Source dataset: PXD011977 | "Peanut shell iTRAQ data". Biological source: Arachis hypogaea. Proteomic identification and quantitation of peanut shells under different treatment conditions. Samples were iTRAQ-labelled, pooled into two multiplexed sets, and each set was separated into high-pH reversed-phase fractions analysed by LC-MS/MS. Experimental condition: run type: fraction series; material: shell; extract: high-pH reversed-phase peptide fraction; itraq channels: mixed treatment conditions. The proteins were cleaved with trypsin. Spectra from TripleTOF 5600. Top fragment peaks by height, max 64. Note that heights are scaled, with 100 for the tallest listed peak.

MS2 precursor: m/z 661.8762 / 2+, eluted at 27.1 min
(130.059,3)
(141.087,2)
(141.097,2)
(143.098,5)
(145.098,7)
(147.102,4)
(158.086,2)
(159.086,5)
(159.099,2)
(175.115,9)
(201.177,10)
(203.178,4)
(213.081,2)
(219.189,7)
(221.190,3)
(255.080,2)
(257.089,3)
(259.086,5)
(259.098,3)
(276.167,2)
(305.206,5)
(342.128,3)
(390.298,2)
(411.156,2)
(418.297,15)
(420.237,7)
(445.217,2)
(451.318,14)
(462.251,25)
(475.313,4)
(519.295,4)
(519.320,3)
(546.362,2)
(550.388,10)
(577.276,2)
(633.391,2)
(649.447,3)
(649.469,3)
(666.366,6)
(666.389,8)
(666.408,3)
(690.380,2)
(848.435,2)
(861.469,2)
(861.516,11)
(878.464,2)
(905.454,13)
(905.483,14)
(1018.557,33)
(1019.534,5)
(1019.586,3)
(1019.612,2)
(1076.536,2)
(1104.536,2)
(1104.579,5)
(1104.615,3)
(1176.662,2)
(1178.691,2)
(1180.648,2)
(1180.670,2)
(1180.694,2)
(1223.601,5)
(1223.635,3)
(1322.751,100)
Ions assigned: 276.167 -> y2, 462.251 -> y3, 577.276 -> y4, 848.435 -> y7, 905.454 -> y8, 418.297 -> b1, 475.313 -> b2, 546.362 -> b3, 633.391 -> b4, 861.516 -> b6, 445.217 -> y3-NH3, 390.298 -> a1, 1322.751 -> p
ID: (itraq8)-LGASLDWTR (confidence 99%)
Modified residues: an iTRAQ 8-plex tag on the N-terminus | Elemental formula: C52[13C]7H95N16[15N]O17 | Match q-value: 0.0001 | Residues whose order the peaks leave open: T8-R9